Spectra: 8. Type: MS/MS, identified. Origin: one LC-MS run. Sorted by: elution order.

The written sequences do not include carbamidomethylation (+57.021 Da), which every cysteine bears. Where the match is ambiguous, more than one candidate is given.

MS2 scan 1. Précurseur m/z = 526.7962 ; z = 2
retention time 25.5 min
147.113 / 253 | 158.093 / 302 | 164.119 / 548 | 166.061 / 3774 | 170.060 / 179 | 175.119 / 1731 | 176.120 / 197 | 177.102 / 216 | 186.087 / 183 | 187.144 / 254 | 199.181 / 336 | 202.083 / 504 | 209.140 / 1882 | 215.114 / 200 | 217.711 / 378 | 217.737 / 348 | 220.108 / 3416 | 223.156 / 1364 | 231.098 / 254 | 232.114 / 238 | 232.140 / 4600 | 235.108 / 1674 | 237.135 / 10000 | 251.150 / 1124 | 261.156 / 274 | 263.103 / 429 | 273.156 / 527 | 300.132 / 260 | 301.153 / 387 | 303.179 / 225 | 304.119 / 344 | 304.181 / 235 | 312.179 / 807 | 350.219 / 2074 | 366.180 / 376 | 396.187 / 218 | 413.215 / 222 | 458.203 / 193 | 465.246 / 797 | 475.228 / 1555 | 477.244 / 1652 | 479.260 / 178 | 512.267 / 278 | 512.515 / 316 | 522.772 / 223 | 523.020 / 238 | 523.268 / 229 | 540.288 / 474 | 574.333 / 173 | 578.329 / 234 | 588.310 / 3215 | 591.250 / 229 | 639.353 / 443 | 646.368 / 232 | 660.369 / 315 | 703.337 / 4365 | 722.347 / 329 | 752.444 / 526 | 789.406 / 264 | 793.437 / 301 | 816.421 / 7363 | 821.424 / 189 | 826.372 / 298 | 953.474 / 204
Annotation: 175.12 [y1 +R] | 312.18 [y2 +H] | 540.29 [y4 +ID] | 639.35 [y5 +V] | 752.44 [y6 +L] | 202.08 [b3 +SGG] | 301.15 [b4 +V] | 158.09 [y1-NH3] | 523.27 [y4-NH3] | 273.16 [a4]
Leading candidate: SGGVLVIDHR (highly likely, 90%)
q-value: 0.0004

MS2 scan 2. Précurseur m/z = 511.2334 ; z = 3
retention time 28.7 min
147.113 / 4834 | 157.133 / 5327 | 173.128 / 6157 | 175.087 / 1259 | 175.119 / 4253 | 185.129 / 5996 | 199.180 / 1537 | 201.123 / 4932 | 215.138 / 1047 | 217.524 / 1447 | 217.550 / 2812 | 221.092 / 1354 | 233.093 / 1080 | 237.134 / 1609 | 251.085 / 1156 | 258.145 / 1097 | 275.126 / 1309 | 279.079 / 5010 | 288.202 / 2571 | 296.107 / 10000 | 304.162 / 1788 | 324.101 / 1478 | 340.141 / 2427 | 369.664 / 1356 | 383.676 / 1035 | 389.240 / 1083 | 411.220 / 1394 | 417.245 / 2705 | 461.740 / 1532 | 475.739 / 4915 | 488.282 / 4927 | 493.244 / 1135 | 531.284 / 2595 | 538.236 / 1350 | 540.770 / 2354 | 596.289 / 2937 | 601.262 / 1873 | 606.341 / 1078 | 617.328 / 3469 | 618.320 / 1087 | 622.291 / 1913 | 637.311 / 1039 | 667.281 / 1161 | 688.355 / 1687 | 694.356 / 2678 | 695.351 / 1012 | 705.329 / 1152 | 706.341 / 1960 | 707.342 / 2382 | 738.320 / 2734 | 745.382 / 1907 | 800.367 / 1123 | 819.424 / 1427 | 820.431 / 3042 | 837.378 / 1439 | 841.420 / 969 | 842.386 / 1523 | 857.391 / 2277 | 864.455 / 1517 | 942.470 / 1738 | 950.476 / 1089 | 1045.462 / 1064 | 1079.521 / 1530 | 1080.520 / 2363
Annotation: 147.11 [y1 +K] | 389.24 [y3 +LE] | 864.46 [y7] | 1080.52 [y9 +SE] | 540.77 [y9 2+] | 324.10 [b2 +CY] | 258.15 [y2-H2O] | 596.29 [y10-NH3 2+] | 296.11 [a2]
Leading candidate: CYQSEFGRDLEK (highly likely, 90%)
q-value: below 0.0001
Probably co-isolated: VGGHAAEYGAEALER, 3+, precursor 510.58. Ions: 175.12 [y1] | 304.16 [y2] | 417.25 [y3] | 488.28 [y4] | 617.33 [y5] | 622.29 [b7] | 745.38 [y7]

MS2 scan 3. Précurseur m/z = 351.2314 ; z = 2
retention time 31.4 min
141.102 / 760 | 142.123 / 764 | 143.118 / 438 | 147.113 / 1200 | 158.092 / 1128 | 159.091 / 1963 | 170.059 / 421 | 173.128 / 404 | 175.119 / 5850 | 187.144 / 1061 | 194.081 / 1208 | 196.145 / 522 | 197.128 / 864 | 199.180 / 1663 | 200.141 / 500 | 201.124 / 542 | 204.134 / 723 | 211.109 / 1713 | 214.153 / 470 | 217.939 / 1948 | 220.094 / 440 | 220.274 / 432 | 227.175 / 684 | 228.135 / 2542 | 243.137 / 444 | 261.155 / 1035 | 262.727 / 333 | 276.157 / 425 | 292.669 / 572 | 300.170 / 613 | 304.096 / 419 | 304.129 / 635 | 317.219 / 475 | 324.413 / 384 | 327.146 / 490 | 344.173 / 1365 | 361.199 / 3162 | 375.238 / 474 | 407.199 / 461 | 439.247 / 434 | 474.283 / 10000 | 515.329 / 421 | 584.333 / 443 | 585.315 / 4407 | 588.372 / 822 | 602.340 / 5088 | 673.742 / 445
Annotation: 147.11 [y1 +K] | 204.13 [y2 +G] | 317.22 [y3 +L] | 588.37 [y6 +LTG] | 227.18 [b2 +IL] | 199.18 [a2]
Leading candidate: ILTGLGK (highly likely, 90%)
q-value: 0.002

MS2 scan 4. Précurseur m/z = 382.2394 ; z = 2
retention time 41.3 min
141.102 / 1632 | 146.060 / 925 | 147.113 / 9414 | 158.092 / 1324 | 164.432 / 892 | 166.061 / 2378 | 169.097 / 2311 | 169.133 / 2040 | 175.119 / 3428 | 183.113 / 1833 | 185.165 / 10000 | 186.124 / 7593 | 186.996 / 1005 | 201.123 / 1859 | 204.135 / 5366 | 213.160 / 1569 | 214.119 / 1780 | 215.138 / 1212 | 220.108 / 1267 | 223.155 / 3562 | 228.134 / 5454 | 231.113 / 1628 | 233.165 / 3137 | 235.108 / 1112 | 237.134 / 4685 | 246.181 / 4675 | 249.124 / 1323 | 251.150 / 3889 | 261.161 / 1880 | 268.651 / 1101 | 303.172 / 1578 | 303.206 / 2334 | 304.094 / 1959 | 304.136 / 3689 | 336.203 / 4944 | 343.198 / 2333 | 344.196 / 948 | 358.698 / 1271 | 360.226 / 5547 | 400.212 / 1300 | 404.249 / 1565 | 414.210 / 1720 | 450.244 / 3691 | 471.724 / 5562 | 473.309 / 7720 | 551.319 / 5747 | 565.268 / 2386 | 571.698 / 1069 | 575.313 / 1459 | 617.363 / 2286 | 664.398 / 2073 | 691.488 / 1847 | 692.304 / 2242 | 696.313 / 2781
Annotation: 147.11 [y1 +K] | 204.14 [y2 +G] | 303.21 [y3 +V] | 404.25 [y4 +T] | 551.32 [y5 +F] | 664.40 [y6 +L] | 213.16 [b2 +VL] | 360.23 [b3 +F] | 617.36 [b6 +TVG] | 186.12 [y2-H2O] | 185.17 [a2]
Leading candidate: VLFTVGK (almost certain, 99%)
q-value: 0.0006

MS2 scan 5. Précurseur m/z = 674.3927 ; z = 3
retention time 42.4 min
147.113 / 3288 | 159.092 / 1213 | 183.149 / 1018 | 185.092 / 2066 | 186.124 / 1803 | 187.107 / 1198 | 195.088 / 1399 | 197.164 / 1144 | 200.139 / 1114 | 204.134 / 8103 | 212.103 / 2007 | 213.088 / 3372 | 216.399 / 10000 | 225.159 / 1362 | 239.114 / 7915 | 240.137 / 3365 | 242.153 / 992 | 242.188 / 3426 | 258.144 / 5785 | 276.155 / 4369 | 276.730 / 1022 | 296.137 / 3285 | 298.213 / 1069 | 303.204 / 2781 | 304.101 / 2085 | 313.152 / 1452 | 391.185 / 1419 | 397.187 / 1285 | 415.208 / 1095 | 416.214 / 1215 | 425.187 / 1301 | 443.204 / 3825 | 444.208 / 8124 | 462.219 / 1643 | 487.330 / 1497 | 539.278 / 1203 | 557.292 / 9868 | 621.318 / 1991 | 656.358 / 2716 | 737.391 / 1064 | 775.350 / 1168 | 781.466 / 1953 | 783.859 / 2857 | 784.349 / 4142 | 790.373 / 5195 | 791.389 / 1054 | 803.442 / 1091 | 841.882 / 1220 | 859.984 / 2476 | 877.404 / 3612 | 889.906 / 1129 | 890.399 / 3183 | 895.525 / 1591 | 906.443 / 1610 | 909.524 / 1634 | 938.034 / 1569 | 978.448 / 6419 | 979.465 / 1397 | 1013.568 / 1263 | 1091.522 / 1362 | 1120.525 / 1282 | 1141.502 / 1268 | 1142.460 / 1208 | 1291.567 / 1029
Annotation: 147.11 [y1 +K] | 204.13 [y2 +G] | 303.20 [y3 +V] | 487.33 [y5 +AL] | 1013.57 [y10] | 781.47 [b7] | 803.44 [b15 2+] | 859.98 [b16 2+ +L] | 909.52 [b17 2+ +V] | 938.03 [b18 2+ +G] | 186.12 [y2-H2O] | 187.11 [y2-NH3] | 656.36 [y7-NH3]
Leading candidate: RQVLLNGVQPSRADALVGK (highly likely, 90%)
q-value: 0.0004

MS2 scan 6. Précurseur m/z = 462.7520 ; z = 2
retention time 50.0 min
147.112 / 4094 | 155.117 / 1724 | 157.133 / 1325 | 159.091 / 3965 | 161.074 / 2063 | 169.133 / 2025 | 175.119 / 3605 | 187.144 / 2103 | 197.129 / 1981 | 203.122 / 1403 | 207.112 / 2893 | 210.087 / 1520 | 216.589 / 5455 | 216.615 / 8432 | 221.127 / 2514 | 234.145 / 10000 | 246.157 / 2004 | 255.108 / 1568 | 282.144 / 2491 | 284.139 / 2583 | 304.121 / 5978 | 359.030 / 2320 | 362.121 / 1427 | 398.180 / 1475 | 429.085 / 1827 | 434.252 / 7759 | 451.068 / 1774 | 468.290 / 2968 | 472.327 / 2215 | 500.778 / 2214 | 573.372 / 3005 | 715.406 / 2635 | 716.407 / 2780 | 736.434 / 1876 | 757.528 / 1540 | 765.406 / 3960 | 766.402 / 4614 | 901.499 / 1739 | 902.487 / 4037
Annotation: 175.12 [y1 +R] | 246.16 [y2 +A] | 472.33 [y4 +LL] | 573.37 [y5 +T] | 736.43 [y6 +Y] | 161.07 [a2]
Leading candidate: GMYTLLAR (highly likely, 90%)
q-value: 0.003

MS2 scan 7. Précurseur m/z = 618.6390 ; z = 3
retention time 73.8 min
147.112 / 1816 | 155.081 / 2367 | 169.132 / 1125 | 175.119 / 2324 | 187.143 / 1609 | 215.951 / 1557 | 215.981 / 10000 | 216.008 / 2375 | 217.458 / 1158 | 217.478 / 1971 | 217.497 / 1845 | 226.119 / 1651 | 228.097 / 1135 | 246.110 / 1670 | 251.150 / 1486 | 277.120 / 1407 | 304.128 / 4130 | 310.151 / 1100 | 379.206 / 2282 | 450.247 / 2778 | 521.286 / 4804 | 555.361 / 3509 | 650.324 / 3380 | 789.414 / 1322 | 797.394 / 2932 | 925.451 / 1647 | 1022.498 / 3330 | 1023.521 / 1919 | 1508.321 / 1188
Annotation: 175.12 [y1 +R] | 379.21 [y3 +GF] | 450.25 [y4 +A] | 521.29 [y5 +A] | 650.32 [y6 +E] | 797.39 [y7 +F] | 925.45 [y9 +GA] | 1022.50 [y10 +P] | 246.11 [b3 +SGT] | 228.10 [b3-H2O] | 226.12 [int PGA]
Leading candidate: SGTIGSSELPGAFEAAGFR (almost certain, 99%)
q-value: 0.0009

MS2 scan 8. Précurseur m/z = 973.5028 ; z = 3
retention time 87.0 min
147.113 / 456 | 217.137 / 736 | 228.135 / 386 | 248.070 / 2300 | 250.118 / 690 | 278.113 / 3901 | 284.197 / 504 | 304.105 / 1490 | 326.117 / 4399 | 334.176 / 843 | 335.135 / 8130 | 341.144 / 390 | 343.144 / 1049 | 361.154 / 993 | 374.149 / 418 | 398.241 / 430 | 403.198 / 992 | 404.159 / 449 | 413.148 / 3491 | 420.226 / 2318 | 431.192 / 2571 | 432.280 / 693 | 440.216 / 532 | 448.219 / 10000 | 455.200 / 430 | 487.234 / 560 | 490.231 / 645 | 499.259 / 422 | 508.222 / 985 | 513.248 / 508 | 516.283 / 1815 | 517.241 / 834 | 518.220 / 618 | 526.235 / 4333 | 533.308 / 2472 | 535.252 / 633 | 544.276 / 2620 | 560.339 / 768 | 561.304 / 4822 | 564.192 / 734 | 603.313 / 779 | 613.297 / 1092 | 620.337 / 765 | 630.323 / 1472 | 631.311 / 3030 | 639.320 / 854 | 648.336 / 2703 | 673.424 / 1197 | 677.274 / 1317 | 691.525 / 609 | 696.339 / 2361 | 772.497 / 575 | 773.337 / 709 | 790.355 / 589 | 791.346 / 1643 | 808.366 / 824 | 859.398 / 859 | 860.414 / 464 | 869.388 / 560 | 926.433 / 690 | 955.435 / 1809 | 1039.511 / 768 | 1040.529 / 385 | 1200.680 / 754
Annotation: 147.11 [y1 +K] | 432.28 [y4 +SVV] | 560.34 [y5 +Q] | 673.42 [y6 +I] | 772.50 [y7 +V] | 1200.68 [y11] | 487.23 [b5] | 926.43 [b9] | 1039.51 [b10 +I] | 217.14 [a2]
Leading candidate: MIGGQPQDVIFTSGGTESNNLVIQSVVK (highly likely, 90%)
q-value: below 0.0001

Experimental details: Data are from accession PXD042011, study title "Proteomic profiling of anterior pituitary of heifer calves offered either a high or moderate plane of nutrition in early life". The sample was sourced from Bos taurus. The study asks how an enhanced plane of nutrition in early life affects the anterior pituitary proteome of heifer calves. Calves were fed a high or moderate plane of nutrition from 3 to 21 weeks of age. Anterior pituitary tissue was then harvested for label-free proteomics. Sample conditions: material: anterior pituitary; time: 21 weeks of age. Proteins were proteolysed with trypsin. Recorded with HCD fragmentation (instrument: Q Exactive HF).